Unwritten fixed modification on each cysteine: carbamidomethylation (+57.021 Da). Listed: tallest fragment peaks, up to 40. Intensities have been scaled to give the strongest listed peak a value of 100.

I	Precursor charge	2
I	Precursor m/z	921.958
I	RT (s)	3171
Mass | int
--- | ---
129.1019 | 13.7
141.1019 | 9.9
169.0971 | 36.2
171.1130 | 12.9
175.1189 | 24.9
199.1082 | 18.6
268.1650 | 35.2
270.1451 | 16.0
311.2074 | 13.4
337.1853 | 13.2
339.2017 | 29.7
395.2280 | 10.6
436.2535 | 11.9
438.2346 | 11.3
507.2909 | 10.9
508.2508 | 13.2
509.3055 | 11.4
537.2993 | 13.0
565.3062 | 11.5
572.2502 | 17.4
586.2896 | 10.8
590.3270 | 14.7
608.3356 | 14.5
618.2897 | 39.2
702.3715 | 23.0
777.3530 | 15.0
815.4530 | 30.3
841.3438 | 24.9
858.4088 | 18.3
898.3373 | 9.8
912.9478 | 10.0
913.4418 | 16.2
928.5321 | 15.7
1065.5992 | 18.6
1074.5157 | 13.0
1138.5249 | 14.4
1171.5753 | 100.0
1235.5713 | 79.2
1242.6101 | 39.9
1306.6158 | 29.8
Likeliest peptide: TPAPAVAPPTVPGDYM[Oxidation]SR 99%
Mods: oxidation on M16; Molecular formula: C81H127N21O26S; Calculated monoisotopic mass: 1841.8982 Da; Bonds covered: 9 of 17; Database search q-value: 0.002; Taxon: Dreissena polymorpha; Order not fixed by the main ion series: T1-P2, P4-A5, P9-V11, P12-D14, Y15-S17
Peak labels:
  141.1019 internal PA-CO
  169.0971 internal PA
  171.1130 a2
  175.1189 y1
  199.1082 b2
  268.1650 internal PAV
  270.1451 b3
  337.1853 internal PAPA
  339.2017 internal APAV
  395.2280 internal PPTV
  436.2535 internal PAPAV
  438.2346 b5
  507.2909 internal PAPAVA
  508.2508 y4-CH4SO
  509.3055 a6
  537.2993 b6
  572.2502 y4
  586.2896 y11-CH4SO(2+)
  590.3270 b7-H2O
  608.3356 b7
  618.2897 y11(2+)
  777.3530 y7-CH4SO
  841.3438 y7
  912.9478 precursor-H2O(2+)
  913.4418 precursor-NH3(2+)
  1074.5157 y10-CH4SO
  1138.5249 y10
  1171.5753 y11-CH4SO
  1235.5713 y11
  1242.6101 y12-CH4SO
  1306.6158 y12

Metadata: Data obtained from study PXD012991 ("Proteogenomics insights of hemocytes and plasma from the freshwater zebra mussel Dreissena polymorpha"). The sample under study is from Dreissena polymorpha. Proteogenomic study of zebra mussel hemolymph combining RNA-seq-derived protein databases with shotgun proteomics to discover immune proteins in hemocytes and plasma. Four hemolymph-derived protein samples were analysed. enzyme=trypsin. The mass spectrometer used for acquisition was Q Exactive.